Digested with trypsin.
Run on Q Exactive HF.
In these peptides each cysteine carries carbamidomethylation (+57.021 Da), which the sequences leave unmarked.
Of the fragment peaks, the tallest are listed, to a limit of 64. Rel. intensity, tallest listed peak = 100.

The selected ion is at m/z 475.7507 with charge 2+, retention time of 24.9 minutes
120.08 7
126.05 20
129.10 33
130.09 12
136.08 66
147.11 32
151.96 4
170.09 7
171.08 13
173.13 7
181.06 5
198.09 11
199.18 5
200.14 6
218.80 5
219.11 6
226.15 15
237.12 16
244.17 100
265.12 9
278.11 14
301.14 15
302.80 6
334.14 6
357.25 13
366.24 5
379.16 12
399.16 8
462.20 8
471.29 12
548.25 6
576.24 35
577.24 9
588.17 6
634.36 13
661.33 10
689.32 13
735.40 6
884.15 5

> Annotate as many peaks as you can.
mz,ion
147.11,y1 +K
244.17,y2 +P
357.25,y3 +L
471.29,y4 +N
634.36,y5 +Y
735.40,y6 +T
129.10,y1-18
130.09,y1-17
226.15,y2-18
198.09,b2-18
462.20,b4-18
576.24,b5-18
689.32,b6-18
237.12,internal-TY-28
265.12,internal-TY
278.11,internal-YN
379.16,internal-TYN
136.08,imm(Y)

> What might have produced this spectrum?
{"QSTYNLPK": "firm, 99%"}

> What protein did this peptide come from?
Tripeptidyl peptidase I (PROFUN_10741, A0A2P6N7X9, Planoprotostelium fungivorum), residues 235 to 242.

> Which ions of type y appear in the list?
y1, y2, y3, y4, y5 and y6.

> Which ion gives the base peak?
Peak at m/z 244.17, assigned y2: the last 2 residues (PK), charge 1+.